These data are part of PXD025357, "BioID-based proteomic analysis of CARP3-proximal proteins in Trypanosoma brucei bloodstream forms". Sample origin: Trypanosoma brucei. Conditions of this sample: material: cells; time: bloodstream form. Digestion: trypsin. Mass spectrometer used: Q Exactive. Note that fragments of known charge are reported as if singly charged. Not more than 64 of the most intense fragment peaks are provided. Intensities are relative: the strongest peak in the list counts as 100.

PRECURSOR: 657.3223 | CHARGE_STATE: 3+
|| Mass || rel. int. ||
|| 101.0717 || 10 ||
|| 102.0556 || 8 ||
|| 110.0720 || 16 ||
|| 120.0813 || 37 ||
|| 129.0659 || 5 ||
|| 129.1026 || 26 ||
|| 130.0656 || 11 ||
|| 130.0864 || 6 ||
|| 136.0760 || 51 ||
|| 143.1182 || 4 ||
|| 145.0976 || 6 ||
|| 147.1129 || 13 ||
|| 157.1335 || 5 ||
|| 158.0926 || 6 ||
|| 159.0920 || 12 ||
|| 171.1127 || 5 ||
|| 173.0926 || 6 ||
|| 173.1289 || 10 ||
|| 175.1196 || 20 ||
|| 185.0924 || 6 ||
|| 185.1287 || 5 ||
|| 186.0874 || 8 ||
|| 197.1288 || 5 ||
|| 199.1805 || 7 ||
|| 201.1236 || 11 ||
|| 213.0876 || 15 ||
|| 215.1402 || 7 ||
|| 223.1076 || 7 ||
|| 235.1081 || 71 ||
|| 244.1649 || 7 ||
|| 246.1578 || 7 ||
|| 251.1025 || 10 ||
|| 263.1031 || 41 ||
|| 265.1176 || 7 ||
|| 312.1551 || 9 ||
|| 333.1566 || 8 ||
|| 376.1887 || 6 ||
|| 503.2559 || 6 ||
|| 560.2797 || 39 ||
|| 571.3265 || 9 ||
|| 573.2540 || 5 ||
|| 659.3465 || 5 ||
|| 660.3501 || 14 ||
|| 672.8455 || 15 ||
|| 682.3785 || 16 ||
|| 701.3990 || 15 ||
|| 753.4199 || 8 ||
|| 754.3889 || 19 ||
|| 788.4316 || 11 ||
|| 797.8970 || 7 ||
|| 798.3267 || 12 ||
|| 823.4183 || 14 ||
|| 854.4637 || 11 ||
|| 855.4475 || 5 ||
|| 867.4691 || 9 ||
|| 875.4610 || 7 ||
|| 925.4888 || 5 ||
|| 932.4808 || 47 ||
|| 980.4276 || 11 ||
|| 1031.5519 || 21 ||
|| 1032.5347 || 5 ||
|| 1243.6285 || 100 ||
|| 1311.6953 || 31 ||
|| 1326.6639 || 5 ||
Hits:
1. DFLSYTPDVGSSPEATKR: 99%
Modifications: none
Elemental formula: C86H132N22O31
Calculated mass: 1968.9429 Da
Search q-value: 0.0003
Protein match: Protein phosphatase 2C, putative (Tb07.5F10.630, Q57UN2)
Position in protein: 606-623
Observed mass: 1968.945 Da
Stretches of unproven order: D1-F2, S4-Y5, P7-D8, P13-K17
Marked peaks: 175.1196 = y1 | 701.3990 = y6 | 788.4316 = y7 | 875.4610 = y8 | 932.4808 = y9 | 1031.5519 = y10 | 1243.6285 = y12 | 672.8455 = y13++ | 797.8970 = y15++ | 263.1031 = b2 | 376.1887 = b3 | 158.0926 = y1-NH3 | 1326.6639 = y13-H2O | 235.1081 = a2 | 145.0976 = int(AT-CO) | 173.0926 = int(AT) | 173.1289 = int(LS-CO) | 185.0924 = int(SP) | 201.1236 = int(LS) | 213.0876 = int(PD) | 223.1076 = int(SY-CO) | 251.1025 = int(SY) | 265.1176 = int(YT) | 312.1551 = int(PDV) | 102.0556 = immonium E | 120.0813 = immonium F | 136.0760 = immonium Y